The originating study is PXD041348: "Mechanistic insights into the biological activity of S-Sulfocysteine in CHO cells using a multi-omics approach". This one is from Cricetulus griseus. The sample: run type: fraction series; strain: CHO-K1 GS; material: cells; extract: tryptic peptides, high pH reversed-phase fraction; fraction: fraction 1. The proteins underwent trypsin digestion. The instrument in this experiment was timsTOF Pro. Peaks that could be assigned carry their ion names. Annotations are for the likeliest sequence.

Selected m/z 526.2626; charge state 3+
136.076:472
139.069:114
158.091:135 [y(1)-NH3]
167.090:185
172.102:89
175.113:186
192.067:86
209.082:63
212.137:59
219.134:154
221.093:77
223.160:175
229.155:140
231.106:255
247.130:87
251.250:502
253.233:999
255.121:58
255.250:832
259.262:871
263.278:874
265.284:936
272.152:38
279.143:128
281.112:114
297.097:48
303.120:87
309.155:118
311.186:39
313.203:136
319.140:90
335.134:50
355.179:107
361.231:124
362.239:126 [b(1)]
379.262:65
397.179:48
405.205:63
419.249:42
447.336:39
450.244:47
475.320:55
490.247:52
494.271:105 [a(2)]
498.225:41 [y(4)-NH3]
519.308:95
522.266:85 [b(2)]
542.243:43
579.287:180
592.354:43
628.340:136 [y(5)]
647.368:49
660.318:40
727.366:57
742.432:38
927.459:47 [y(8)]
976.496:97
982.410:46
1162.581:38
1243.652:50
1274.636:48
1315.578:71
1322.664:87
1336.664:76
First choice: (tmtpro)-GC(cam)QPSDIENPR
Match probability: 90%
Mods: a TMTpro tag on the N-terminus and carbamidomethylation on C2
Chemical formula: C58[13C]7H106N18[15N]2O23S
Error: +1.5 ppm
Bond coverage: 4 of 10
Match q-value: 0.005
Organism: Cricetulus griseus
Precursor neutral mass: 1575.766 Da
Stretches of unproven order: P4-D6, I7-R11